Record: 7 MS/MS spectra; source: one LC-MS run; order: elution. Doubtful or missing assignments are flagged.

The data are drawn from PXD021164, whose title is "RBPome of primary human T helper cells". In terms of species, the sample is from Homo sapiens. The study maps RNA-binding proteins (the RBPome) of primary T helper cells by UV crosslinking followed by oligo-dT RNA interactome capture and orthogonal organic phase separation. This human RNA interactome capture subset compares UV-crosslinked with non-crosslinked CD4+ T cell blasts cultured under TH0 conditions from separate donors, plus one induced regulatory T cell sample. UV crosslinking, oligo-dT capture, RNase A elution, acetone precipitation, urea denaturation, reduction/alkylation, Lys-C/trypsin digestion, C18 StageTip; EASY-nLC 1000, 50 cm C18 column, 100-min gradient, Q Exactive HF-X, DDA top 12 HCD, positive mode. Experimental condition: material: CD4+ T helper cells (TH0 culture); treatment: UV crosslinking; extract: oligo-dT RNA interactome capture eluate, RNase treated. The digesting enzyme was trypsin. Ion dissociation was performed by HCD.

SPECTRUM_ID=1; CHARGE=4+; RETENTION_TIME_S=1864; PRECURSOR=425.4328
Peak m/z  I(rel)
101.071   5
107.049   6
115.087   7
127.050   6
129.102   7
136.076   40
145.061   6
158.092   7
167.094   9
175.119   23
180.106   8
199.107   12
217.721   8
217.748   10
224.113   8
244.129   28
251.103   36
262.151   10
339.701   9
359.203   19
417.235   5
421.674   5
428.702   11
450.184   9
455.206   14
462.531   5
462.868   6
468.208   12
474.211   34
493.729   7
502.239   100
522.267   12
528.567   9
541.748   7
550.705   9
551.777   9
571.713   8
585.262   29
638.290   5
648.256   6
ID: not identified

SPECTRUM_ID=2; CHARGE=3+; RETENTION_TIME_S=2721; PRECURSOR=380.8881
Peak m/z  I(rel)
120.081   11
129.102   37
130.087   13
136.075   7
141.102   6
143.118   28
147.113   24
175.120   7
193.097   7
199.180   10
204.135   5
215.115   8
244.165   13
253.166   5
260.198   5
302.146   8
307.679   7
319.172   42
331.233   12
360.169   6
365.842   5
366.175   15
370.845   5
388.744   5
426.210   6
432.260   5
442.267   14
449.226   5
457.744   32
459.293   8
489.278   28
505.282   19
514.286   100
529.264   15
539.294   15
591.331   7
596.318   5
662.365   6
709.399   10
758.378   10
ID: no peptide assigned

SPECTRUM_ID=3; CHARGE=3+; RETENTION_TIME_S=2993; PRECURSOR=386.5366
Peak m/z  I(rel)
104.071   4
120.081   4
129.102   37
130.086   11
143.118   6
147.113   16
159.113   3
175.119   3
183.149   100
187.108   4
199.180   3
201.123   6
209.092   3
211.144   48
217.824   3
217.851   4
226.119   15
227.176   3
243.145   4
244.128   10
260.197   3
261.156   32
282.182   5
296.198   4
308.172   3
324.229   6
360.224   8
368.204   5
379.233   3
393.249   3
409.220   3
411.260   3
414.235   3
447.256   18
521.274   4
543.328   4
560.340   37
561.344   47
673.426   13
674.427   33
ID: [Carbamidomethyl]-LHTLDTC[Carbamidomethyl]LK
Estimated probability: 0.25
Competing matches: LH[Carbamidomethyl]TLDTC[Carbamidomethyl]LK (prob. 0.15)
The peaks do not settle the modification site.
Fragment matches, assuming the first: 129.10 = y1-H2O+, 130.09 = y1-NH3+, 143.12 = a1+, 147.11 = y1+, 260.20 = y2+, 308.17 = b2+, 409.22 = b3+, 521.27 = y4+

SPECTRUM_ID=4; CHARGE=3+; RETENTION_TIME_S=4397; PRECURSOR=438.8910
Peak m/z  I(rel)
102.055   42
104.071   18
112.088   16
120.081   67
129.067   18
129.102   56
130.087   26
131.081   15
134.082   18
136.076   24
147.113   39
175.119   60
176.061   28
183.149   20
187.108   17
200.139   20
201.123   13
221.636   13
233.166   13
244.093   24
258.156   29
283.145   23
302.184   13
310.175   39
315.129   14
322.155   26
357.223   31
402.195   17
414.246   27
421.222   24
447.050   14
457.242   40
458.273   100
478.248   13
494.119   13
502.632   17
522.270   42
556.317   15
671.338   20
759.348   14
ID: [Carbamidomethyl]-TKDIEDVFYK
Estimated probability: 0.50
Competing matches: TKD[Carbamidomethyl]IEDVFYK (prob. 0.20)
The peaks do not settle the modification site.
Fragment matches, assuming the first: 102.06 = immonium E, 120.08 = immonium F, 129.10 = y1-H2O+, 130.09 = y1-NH3+, 131.08 = a1+, 136.08 = immonium Y, 147.11 = y1+, 310.18 = y2+, 402.20 = b3+, 457.24 = y3+, 556.32 = y4+, 671.34 = y5+, 759.35 = b6+

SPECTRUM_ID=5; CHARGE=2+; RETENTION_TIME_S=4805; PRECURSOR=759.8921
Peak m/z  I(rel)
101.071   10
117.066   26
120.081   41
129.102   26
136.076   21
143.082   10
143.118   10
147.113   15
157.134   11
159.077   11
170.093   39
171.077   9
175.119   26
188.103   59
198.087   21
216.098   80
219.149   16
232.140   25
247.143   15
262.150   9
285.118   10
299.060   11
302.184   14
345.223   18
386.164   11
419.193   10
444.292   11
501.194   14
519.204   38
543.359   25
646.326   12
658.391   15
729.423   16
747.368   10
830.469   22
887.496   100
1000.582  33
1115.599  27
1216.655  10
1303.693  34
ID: [Carbamidomethyl]-SASTDLGTADVVLGR
Estimated probability: 0.70
Fragment matches: 117.07 = a1+, 159.08 = int(AS), 175.12 = y1+, 188.10 = a2+, 198.09 = b2-H2O+, 216.10 = b2+, 232.14 = y2+, 285.12 = b3-H2O+, 345.22 = y3+, 386.16 = b4-H2O+, 444.29 = y4+, 501.19 = b5-H2O+, 519.20 = b5+, 543.36 = y5+, 658.39 = y6+, 729.42 = y7+, 830.47 = y8+, 887.50 = y9+, 1000.58 = y10+, 1115.60 = y11+, 1216.66 = y12+, 1303.69 = y13+

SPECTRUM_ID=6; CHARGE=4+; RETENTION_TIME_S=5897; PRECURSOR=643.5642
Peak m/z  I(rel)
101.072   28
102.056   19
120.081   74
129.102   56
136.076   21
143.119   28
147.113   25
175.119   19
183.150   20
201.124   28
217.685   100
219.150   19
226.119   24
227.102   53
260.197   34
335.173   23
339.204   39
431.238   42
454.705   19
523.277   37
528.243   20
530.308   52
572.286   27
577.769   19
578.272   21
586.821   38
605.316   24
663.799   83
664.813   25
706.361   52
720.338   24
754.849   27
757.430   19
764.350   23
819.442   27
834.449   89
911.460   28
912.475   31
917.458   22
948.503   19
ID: SQDH[Carbamidomethyl]FHVFVGDLSPEITTEDIK
Estimated probability: 0.30
Competing matches: SQDHFH[Carbamidomethyl]VFVGDLSPEITTEDIK (prob. 0.30); SQD[Carbamidomethyl]HFHVFVGDLSPEITTEDIK (prob. 0.10)
The peaks do not settle the modification site.
Fragment matches, assuming the first: 101.07 = immonium Q, 102.06 = immonium E, 120.08 = immonium F, 129.10 = y1-H2O+, 147.11 = y1+, 260.20 = y2+, 454.71 = b7++, 523.28 = y9++, 528.24 = b8++, 577.77 = b9++, 578.27 = b9++ iso1, 605.32 = y5+, 663.80 = b11++, 706.36 = y6+, 720.34 = b12++, 754.85 = b13-H2O++, 819.44 = y7+, 948.50 = y8+

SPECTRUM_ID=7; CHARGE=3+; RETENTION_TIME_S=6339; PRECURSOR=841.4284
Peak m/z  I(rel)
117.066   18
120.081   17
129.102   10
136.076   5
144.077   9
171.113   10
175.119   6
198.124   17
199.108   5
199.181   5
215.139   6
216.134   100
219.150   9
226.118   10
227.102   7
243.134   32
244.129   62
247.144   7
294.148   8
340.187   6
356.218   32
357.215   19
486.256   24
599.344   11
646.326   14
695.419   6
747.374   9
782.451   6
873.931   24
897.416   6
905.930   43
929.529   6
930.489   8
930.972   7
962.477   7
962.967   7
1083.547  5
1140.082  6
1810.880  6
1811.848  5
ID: [Carbamidomethyl]-SVLELIPELNEKEEAYNSLM[Oxidation]K
Estimated probability: 0.35
Fragment matches: 117.07 = a1+, 129.10 = y1-H2O+, 136.08 = immonium Y, 199.11 = int(PE-CO), 215.14 = int(LE-CO), 216.13 = a2+, 226.12 = b2-H2O+, 227.10 = int(PE), 243.13 = int(LE), 244.13 = b2+, 294.15 = y2+, 340.19 = int(IPE), 356.22 = int(LEL), 357.22 = b3+, 486.26 = b4+, 599.34 = b5+, 873.93 = y15-CH4SO++, 897.42 = y15-NH3++, 905.93 = y15++, 962.48 = y16++, 1083.55 = y18++, 1140.08 = y19++, 1810.88 = y15+